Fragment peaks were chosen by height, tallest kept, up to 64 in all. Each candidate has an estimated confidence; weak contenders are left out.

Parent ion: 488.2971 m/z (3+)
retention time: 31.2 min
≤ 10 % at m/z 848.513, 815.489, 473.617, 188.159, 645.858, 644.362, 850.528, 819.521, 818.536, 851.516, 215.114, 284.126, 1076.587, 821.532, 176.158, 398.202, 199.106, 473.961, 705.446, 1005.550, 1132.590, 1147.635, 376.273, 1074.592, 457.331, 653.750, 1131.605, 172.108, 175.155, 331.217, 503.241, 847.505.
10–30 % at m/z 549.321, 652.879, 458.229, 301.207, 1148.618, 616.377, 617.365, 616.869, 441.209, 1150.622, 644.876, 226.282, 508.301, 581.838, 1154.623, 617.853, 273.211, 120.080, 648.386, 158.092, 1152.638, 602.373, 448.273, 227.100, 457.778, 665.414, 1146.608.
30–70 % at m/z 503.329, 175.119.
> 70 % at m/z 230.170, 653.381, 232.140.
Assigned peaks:
175.119: y1 +R
232.140: y2 +G
458.229: y4 +PE
815.489: y5 +K(tmt)
457.778: y6++ +V
508.301: y7++ +T
581.838: y8++ +F
301.207: b1 +(tmt)-A
448.273: b2 +F
549.321: b3 +T
648.386: b4 +V
503.329: b5++ +K(tmt)
616.377: b7++ +PE
644.876: b8++ +G
158.092: y1-NH3
215.114: y2-NH3
441.209: y4-NH3
273.211: a1
199.106: int. PE-CO
227.100: int. PE
457.331: int. VK(tmt)
705.446: int. FTVK(tmt)
120.080: immonium F
230.170: intact tag
Best candidate: (tmt)-AFTVK(tmt)PEGR
Assignment confidence: 0.99
Theoretical neutral mass: 1461.8709 Da
Cleavages seen: 7 of 8
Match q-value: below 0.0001
Protein match: RUS family member 1 (RUSF1, Q96GQ5)
Location: 47-55
Protein's organism: Homo sapiens
Observed mass: 1461.869 Da

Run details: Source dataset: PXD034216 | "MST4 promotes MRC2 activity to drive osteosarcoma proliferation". Sample origin: Homo sapiens. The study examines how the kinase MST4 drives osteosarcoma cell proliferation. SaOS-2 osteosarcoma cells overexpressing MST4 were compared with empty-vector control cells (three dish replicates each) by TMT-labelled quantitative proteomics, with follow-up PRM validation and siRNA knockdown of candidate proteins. Experimental condition: strain: SaOS-2; material: osteosarcoma cells; tmt mix: MST4 overexpression and empty vector control, three replicates each. Digestion of the proteins employed trypsin. Mass spectrometer: Orbitrap Fusion. Fragmentation method: HCD.